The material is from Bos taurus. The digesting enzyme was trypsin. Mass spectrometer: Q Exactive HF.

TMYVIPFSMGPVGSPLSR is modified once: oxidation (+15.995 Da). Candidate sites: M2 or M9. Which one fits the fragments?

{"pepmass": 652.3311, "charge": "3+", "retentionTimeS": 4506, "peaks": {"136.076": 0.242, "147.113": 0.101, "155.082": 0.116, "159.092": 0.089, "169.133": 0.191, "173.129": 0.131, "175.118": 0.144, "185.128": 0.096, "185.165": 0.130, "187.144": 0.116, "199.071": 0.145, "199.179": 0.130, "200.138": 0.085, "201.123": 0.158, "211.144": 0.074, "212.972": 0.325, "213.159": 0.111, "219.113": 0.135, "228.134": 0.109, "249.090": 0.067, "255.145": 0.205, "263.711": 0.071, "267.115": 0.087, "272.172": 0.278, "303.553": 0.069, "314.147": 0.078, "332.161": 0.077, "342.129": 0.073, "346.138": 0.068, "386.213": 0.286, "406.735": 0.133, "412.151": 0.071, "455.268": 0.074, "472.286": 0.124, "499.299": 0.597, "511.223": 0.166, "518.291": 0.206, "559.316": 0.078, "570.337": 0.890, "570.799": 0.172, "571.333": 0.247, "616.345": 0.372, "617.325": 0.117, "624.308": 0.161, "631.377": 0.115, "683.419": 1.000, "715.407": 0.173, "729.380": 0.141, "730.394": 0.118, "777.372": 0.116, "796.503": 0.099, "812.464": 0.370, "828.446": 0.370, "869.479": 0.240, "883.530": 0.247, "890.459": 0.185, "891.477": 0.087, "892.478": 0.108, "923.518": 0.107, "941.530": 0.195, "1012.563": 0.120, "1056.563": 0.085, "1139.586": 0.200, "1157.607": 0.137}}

It is on M2, making the peptide TM[+15.9949]YVIPFSMGPVGSPLSR. The ion evidence from b3 at 412.151, b4 at 511.223 and b5 at 624.308 matches a modified M2 and not a modification on M9.

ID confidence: 99%
Fragment annotation: 136.076 is immonium Y | 175.118 is y1 | 228.134 is y4-NH3²⁺ | 249.090 is b2 | 314.147 is internal PFS-H2O | 332.161 is internal PFS | 406.735 is y8²⁺ | 412.151 is b3 | 455.268 is y4-NH3 | 472.286 is y4 | 511.223 is b4 | 559.316 is y5 | 616.345 is y6 | 624.308 is b5 | 715.407 is y7 | 812.464 is y8 | 869.479 is y9